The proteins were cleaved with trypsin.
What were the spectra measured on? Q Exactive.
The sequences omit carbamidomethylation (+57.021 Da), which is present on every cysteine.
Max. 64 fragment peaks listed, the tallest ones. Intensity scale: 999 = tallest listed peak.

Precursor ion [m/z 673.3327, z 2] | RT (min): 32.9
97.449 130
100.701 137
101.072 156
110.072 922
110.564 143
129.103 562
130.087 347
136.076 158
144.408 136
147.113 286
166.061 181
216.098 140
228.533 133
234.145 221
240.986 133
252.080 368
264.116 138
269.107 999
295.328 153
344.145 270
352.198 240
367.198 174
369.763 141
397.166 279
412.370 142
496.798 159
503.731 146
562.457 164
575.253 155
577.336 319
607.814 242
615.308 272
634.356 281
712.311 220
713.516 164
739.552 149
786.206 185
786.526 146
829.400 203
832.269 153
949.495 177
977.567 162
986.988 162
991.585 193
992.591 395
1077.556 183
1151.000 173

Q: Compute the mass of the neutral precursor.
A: That works out to 1344.651 Da: (m/z − 1.00728) × 2.

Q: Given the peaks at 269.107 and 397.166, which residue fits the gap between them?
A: Difference 128.059, in line with glutamine (Q) (residue mass 128.059).

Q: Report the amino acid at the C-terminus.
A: K, lysine.

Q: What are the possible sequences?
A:
- MHQSEVGPFVSK (very high)

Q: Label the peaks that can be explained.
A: {"147.113": "y1", "234.145": "y2", "577.336": "y5", "634.356": "y6", "949.495": "y9", "1077.556": "y10", "607.814": "y11^2", "269.107": "b2", "397.166": "b3", "712.311": "b6", "129.103": "y1-H2O", "130.087": "y1-NH3", "216.098": "int QS", "101.072": "immonium Q", "110.072": "immonium H"}